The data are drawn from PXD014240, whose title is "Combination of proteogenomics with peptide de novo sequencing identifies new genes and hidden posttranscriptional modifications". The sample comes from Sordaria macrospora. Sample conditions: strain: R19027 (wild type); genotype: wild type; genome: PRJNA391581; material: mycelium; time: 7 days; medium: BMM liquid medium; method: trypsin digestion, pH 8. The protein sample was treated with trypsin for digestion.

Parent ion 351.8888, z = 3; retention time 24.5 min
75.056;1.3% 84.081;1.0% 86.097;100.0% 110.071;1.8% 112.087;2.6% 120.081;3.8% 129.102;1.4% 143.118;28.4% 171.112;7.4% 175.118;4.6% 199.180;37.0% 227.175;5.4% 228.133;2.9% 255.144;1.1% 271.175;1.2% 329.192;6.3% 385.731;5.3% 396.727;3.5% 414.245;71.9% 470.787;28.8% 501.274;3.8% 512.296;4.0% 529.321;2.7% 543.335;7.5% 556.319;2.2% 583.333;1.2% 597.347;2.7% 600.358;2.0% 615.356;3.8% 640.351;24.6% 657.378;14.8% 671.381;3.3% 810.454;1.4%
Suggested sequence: LLGIGATRPR (99%)
Modifications: none; Theoretical neutral mass: 1052.6455 Da; Precursor mass error: -0.8 ppm; Matched intensity: 90%; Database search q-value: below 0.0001; Order taken from the database: T7-P9
Peak labels: 86.10 (Imm-L/I) | 414.25 (y8^2) | 199.18 (a2) | 470.79 (y9^2) | 143.12 (internal LG-CO) | 640.35 (y6-NH3) | 657.38 (y6) | 171.11 (internal LG) | 329.19 (y6^2) | 227.18 (b2) | 385.73 (y7^2) | 175.12 (y1) | 512.30 (y4-NH3) | 228.13 (internal GIG) | 529.32 (y4) | 112.09 (Imm-R-NH3) | 600.36 (y5) | 810.45 (y8-NH3) | 583.33 (y5-NH3) | 255.14 (y2-NH3)